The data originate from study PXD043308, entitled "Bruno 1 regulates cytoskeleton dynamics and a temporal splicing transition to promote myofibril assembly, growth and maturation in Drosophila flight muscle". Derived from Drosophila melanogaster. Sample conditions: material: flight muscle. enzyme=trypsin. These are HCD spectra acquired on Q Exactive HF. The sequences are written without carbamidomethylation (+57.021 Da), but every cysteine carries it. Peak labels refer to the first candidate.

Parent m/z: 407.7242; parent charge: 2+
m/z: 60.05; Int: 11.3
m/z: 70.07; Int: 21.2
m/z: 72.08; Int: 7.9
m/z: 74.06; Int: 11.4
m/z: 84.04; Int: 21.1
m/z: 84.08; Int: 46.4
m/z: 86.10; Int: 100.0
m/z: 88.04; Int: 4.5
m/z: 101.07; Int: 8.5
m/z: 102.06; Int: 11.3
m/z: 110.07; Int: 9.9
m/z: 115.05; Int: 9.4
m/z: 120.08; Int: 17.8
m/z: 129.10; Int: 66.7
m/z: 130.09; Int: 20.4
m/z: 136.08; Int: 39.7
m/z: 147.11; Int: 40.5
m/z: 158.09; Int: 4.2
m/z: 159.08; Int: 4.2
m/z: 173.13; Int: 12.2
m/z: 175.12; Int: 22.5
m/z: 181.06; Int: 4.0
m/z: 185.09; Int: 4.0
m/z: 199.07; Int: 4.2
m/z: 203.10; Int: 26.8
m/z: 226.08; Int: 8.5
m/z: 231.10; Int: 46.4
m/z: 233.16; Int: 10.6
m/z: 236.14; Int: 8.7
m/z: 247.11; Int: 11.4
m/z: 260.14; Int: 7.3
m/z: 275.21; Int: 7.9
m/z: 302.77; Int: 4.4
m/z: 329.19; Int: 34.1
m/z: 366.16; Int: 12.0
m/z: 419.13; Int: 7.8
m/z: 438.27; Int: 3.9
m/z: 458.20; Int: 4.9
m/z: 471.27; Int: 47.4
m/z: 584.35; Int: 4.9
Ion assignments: 86.10 [immonium L/I], 471.27 [y4], 231.10 [b2], 203.10 [a2], 175.12 [y1], 70.07 [immonium P], 84.04 [immonium E-H2O], 74.06 [a1], 102.06 [immonium E], 236.14 [y4++], 101.07 [immonium Q], 584.35 [y5], 158.09 [y1-NH3]
Match: TEIPQAR
Assignment confidence: 0.80
Alternatives: other (confidence 0.20)
Precursor neutral mass: 813.434 Da